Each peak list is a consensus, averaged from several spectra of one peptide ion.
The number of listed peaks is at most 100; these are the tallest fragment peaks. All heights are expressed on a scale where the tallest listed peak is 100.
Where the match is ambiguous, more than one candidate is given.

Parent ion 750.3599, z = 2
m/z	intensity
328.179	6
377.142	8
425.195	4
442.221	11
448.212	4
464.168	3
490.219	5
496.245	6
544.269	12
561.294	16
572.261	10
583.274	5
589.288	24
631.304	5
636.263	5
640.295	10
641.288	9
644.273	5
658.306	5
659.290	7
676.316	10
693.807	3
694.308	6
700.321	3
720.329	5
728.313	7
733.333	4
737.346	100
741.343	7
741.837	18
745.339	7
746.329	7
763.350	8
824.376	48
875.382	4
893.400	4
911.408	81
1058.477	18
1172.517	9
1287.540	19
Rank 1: LVDNFSSPGSSFSR
Chance of being right: 0.99
Residues the ladder does not order: S11-R14
Fragment assignments: 328.179 = b(3), 377.142 = int. DNF, 425.195 = b(4)-17, 442.221 = b(4), 464.168 = int. DNFS, 496.245 = y(4), 561.294 = a(5), 572.261 = b(5)-17, 583.274 = y(5), 589.288 = b(5), 640.295 = y(6), 644.273 = y(12)(2+), 658.306 = b(6)-18, 659.290 = b(6)-17, 676.316 = b(6), 693.807 = y(13)(2+), 737.346 = y(7), 741.343 = prec-18(2+), 741.837 = prec-17(2+), 745.339 = b(7)-18, 746.329 = b(7)-17, 763.350 = b(7), 824.376 = y(8), 893.400 = y(9)-18, 911.408 = y(9), 1058.477 = y(10), 1172.517 = y(11), 1287.540 = y(12)

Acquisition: The sample is from Zea mays. Frag. method: CID.